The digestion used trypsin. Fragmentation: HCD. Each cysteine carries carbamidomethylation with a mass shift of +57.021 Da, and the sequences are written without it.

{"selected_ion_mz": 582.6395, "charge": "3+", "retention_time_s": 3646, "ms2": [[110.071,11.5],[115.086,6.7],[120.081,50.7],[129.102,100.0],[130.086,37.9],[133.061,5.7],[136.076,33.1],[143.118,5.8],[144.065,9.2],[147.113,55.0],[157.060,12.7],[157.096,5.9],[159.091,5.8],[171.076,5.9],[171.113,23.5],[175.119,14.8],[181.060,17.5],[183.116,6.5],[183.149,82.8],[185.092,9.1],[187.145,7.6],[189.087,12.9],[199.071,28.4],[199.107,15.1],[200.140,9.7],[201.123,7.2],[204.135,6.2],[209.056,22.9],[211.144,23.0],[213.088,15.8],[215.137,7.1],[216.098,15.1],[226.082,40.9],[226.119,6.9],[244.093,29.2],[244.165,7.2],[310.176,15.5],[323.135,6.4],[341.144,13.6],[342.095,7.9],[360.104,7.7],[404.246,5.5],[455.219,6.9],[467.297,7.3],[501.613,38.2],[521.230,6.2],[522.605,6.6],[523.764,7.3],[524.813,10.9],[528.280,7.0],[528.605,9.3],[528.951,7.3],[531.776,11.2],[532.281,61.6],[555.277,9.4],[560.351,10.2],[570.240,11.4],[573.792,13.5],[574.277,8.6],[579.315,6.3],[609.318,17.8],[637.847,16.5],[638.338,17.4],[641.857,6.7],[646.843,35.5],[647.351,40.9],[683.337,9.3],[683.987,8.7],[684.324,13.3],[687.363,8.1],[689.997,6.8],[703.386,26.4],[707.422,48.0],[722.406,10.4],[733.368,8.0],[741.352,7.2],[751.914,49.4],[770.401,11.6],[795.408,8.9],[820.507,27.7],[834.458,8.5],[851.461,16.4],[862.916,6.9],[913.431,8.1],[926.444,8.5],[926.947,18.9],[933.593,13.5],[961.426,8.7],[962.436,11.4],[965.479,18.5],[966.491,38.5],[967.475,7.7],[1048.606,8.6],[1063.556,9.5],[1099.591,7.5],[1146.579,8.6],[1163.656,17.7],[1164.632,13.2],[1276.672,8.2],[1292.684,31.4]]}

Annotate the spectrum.
147.113 y1
404.246 y4
560.351 y5
707.422 y6
820.507 y7
933.593 y8
467.297 y8++
1048.606 y9
524.813 y9++
1163.656 y10
1292.684 y11
646.843 y11++
703.386 y12++
751.914 y13++
501.613 y13+++
244.093 b2
341.144 b3
129.102 y1-H2O
130.086 y1-NH3
637.847 y11-H2O++
638.338 y11-NH3++
226.082 b2-H2O
323.135 b3-H2O
741.352 b13-NH3++
216.098 a2
342.095 internal EDD-H2O
360.104 internal EDD
570.240 internal PIEDD
120.081 immonium F

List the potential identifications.
ENPIEDDLIFRVGTK
Estimated confidence: 99%
Next best: -